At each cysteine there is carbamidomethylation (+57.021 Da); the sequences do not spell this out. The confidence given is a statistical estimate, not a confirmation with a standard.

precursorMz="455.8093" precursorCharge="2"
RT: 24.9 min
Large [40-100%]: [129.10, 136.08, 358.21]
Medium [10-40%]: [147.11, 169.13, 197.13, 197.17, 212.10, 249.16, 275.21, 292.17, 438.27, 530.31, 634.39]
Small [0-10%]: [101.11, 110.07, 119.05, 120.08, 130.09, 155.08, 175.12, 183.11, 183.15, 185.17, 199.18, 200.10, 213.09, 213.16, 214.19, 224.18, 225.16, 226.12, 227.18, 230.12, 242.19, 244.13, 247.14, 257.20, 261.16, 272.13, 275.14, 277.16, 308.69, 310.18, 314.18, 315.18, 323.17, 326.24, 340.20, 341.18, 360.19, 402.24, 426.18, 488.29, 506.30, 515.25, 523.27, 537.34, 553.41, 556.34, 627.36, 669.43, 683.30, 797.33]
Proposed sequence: KIIVVPNK
Conf.: 99%
Modified residues: none | Molecular formula: C43H79N11O10 | Calculated mass: 909.6011 Da | Precursor error: +3.2 ppm | Matched intensity: 34% | Bond coverage: 5 of 7 | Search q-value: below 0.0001 | Protein match: Leucine--tRNA ligase (leuS, A0AAE6M7K1) | Measured neutral mass: 909.604 Da | Residues whose order the peaks leave open: K1-I2
Peak identities: 129.10 y_1-H2O, 358.21 y_3, 147.11 y_1, 261.16 y_2, 130.09 y_1-NH3, 341.18 y_3-NH3, 669.43 y_6, 224.18 b_2-H2O, 340.20 y_3-H2O, 101.11 a_1, 225.16 b_2-NH3, 244.13 y_2-NH3, 242.19 b_2, 553.41 b_5, 214.19 a_2, 556.34 y_5
Further peaks fit a co-eluting peptide: SSHGGIAGAPGAAVGR, 3+, precursor 455.57. Ions: 175.12 y_1, 402.24 y_4, 426.18 b_5, 530.31 y_6, 627.36 y_7

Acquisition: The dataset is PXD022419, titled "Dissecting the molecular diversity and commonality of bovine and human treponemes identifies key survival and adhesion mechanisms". Recorded for this sample: material: cell pellet. Enzymatic digestion was performed using trypsin. MS instrument: Q Exactive.